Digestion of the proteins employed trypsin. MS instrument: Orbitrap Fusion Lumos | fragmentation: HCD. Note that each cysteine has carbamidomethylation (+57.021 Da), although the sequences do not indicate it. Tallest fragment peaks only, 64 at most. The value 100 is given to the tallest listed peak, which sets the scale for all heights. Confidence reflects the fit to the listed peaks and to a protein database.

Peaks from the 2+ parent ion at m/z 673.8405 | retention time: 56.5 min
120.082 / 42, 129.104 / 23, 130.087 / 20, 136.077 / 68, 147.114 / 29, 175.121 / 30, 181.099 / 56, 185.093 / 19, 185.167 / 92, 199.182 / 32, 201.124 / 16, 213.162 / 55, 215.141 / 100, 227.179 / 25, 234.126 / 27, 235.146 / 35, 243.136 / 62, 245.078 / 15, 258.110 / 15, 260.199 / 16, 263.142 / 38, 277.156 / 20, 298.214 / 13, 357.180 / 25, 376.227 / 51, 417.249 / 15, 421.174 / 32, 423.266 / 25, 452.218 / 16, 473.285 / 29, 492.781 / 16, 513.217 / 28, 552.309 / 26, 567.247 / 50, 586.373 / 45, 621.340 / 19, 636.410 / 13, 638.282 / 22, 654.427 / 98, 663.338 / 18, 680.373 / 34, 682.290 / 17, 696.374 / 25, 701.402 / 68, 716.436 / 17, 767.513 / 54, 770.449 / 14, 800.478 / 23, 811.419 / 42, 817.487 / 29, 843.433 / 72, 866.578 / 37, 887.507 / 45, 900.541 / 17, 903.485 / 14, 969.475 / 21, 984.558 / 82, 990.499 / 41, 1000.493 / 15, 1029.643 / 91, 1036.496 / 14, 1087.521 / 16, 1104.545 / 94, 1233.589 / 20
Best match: LENFYQEYLK, 0.99
Mods: none; Molecular formula: C64H91N13O19; Monoisotopic mass: 1345.6554 Da; Error: +8.2 ppm; Explained intensity: 33%; Bond coverage: 9 of 9; Observed mass: 1345.666 Da; Residues whose order the peaks leave open: none
Peaks accounted for: 120.082 immonium F, 129.104 y1-H2O, 130.087 y1-NH3, 136.077 immonium Y, 147.114 y1, 215.141 a2, 243.136 b2, 260.199 y2, 357.180 b3, 421.174 internal YQE, 423.266 y3, 552.309 y4, 663.338 y5-NH3, 680.373 y5, 843.433 y6, 990.499 y7, 1087.521 y8-NH3, 1104.545 y8, 1233.589 y9